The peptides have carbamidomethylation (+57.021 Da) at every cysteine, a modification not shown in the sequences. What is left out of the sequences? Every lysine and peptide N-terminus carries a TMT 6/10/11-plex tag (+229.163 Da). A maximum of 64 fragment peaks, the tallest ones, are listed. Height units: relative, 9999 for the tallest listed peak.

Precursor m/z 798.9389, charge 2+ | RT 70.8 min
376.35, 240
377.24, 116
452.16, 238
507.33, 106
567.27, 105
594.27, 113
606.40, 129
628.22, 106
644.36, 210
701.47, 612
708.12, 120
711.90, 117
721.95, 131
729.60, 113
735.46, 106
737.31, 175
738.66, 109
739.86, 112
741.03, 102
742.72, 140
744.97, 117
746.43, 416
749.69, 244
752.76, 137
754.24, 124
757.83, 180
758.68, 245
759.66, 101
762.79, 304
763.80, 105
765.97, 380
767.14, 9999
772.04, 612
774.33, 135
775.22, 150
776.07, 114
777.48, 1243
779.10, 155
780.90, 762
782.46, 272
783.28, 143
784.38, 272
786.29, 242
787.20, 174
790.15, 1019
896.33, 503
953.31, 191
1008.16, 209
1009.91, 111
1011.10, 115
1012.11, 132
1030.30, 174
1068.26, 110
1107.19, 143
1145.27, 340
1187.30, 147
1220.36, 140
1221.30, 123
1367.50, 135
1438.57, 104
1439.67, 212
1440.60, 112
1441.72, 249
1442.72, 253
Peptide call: M[Oxidation]IVCNQVMK, 90%
Modified residues: oxidation on M1; Error: +1.8 ppm; Explained intensity: 6%; Backbone bonds with an ion: 2 of 8; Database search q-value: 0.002; Protein: Nucleosome-remodeling factor subunit BPTF (BPTF, Q12830); Organism: Homo sapiens; Observed mass: 1595.863 Da; Order taken from the database: M1-C4, N5-M8
Marked peaks:
  790.15 p-H2O 2+
  749.69 b4
  376.35 y1

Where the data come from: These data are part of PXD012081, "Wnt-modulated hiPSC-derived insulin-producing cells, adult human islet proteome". The sample material stems from Homo sapiens. Sample details: run type: fraction series; material: hiPSC-derived pancreatic endocrine cells and adult pancreatic islets (mixed in TMT pool); extract: basic pH reversed-phase peptide fraction. The proteins were cleaved with trypsin. MS2 spectra: CID, acquired on Orbitrap Fusion. Low-resolution MS/MS; allow 0.5 m/z on fragment masses.